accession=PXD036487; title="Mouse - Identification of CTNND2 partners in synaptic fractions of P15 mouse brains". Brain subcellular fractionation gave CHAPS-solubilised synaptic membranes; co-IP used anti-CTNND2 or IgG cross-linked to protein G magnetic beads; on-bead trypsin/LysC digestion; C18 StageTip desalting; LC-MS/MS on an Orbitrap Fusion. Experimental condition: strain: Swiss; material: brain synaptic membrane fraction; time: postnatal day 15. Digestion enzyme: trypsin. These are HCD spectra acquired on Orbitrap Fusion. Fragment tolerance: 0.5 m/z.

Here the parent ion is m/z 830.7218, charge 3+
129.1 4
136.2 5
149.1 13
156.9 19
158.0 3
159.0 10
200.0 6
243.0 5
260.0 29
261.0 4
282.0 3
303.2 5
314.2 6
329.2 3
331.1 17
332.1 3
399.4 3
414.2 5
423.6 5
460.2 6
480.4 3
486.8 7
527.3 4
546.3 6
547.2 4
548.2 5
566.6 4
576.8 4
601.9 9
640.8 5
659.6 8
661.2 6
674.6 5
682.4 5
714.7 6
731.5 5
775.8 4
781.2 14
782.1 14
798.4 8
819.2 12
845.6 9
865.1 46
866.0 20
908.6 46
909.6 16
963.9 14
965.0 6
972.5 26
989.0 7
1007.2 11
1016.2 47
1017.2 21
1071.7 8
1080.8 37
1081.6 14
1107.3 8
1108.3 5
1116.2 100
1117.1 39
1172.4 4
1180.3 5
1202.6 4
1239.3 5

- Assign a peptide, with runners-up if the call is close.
  MQAESQSPTNVDLEDKEREQR (confidence 0.99)

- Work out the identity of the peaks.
  845.6  y6
1202.6  y9
601.9  y9^2
659.6  y10^2
865.1  y14^2
908.6  y15^2
972.5  y16^2
1016.2  y17^2
1080.8  y18^2
1116.2  y19^2
1180.3  y20^2
260.0  b2
331.1  b3
460.2  b4
414.2  y3-H2O
1007.2  y17-H2O^2
243.0  b2-NH3
314.2  b3-NH3
963.9  y16-NH3^2 or y16-H2O^2

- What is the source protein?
  182 kDa tankyrase-1-binding protein (Tnks1bp1, P58871), residues 1057 to 1077.

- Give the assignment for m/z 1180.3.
  mz=1180.3; ion=y20^2; description=the last 20 residues (QAESQSPTNVDLEDKEREQR), charge 2+

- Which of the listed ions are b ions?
  b2, b3 and b4.